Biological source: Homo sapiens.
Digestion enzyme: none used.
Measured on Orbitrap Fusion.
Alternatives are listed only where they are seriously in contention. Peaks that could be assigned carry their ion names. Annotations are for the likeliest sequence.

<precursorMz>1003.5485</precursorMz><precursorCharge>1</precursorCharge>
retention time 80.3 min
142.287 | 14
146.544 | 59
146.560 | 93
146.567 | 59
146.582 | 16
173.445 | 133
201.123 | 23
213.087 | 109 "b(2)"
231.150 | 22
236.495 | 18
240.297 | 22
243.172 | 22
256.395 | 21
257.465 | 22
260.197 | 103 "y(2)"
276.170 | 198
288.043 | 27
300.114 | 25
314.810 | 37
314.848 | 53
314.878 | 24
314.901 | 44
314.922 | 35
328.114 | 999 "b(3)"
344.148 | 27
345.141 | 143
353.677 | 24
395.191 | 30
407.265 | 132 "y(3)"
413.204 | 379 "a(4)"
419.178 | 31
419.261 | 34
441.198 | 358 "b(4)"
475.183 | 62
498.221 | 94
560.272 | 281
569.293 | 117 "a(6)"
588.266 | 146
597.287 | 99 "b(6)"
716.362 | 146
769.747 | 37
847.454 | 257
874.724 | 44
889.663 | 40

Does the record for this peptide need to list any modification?
No modifications to list.

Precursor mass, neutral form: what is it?
The neutral mass is 1002.541 Da, from (m/z − 1.00728) × 1.

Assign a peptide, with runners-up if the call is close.
- PDDLVGFKL (very likely)

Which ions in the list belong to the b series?
b2, b3, b4 and b6.

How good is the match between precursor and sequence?
+2.6 ppm, based on a calculated m/z of 1003.5459.

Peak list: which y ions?
y2 and y3.

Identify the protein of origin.
Superkiller complex protein 2 (SKIC2, Q15477), residues 898 to 906.